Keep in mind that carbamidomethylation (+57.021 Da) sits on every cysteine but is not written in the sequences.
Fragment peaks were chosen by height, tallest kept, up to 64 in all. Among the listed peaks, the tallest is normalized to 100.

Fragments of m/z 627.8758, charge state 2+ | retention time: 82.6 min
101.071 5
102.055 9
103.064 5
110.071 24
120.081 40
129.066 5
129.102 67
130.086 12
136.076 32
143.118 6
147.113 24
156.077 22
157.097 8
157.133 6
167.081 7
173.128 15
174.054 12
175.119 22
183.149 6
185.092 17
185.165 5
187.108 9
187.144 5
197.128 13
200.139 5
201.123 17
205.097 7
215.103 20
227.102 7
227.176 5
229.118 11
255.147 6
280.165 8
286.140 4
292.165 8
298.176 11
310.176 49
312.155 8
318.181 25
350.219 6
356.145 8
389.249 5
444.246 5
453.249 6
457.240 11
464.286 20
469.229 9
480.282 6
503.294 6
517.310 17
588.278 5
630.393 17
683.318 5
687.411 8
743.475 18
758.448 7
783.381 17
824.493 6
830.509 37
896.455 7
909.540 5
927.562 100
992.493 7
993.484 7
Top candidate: VDIPSLIQTIR
Confidence: near certain
Formula: C56H99N15O17
Calculated monoisotopic mass: 1253.7343 Da
Matched intensity: 37%
Cleavages seen: 8 of 10
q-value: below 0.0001
Organism: Homo sapiens
Measured neutral mass: 1253.737 Da
Labelled peaks:
| m/z | ion |
|---|---|
| 101.071 | imm(Q) |
| 175.119 | y1+ |
| 187.108 | a2+ |
| 215.103 | b2+ |
| 280.165 | int IPS-H2O |
| 298.176 | int IPS |
| 310.176 | b3-H2O+ |
| 389.249 | y3+ |
| 464.286 | y8++ |
| 517.310 | y4+ |
| 630.393 | y5+ |
| 743.475 | y6+ |
| 830.509 | y7+ |
| 927.562 | y8+ |

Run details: Species of origin: Homo sapiens. Sample conditions: strain: VCaP; material: prostate cancer cell line. Peptides were generated by digestion with trypsin. Recorded with HCD fragmentation (instrument: Q Exactive Plus).